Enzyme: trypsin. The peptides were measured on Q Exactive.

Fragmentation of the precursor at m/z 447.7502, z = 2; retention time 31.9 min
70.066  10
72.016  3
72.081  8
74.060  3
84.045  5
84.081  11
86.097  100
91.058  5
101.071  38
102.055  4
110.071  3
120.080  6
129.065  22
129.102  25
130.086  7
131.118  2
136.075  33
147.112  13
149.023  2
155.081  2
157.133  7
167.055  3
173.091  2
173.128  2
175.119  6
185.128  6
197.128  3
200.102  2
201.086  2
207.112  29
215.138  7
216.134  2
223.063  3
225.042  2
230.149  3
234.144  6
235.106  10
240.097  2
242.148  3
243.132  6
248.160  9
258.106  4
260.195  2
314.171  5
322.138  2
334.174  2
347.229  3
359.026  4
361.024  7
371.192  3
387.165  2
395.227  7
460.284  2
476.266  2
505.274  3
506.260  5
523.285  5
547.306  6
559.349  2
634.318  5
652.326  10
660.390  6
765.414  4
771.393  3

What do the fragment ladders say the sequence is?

Converting the precursor at m/z 447.7502 (2+) to neutral mass gives 893.486 Da.

y series, reading in from the C-terminus, initial value water plus a proton (19.018):
y1 147.112: +128.094 = K
y2 234.144: +87.032 = S
y3 347.229: +113.085 = L/I
y4 476.266: +129.037 = E
y5 547.306: +71.040 = A
y6 660.390: +113.084 = L/I
Remainder from the last y ion to MH+: 234.10 = perhaps A + Y, or F + S, or H + P (order unknown)

Reading, N- to C-terminus: {234.10}LAELSK (unresolved stretches are given as masses). Mass does not tell L from I, so L stands for either.

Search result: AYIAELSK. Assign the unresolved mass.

- AY: calculated 234.100, observed 234.10
The peptide's calculated mass is 893.486 Da.

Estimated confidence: almost certain, 99%
Peak assignments:
y1 147.11
y2 234.14
y3 347.23
y4 476.27
y5 547.31
y6 660.39
b2 235.11
y1-H2O 129.10
y1-NH3 130.09
y2-H2O 216.13
a2 207.11
int(IA-CO) 157.13
int(AE-CO) 173.09
int(IA) 185.13
int(AE) 201.09
int(EL-CO) 215.14
int(EL) 243.13
int(IAE) 314.17
imm(E-H2O) 84.05
imm(K-NH3) 84.08
imm(L/I) 86.10
imm(E) 102.06
imm(Y) 136.08
Probably co-isolated: GALEQFTK/2 at m/z 447.24, with b2 129.07, b3 242.15, y2 248.16, b4 371.19, y3 395.23, y4 523.29, y5 652.33, y6 765.41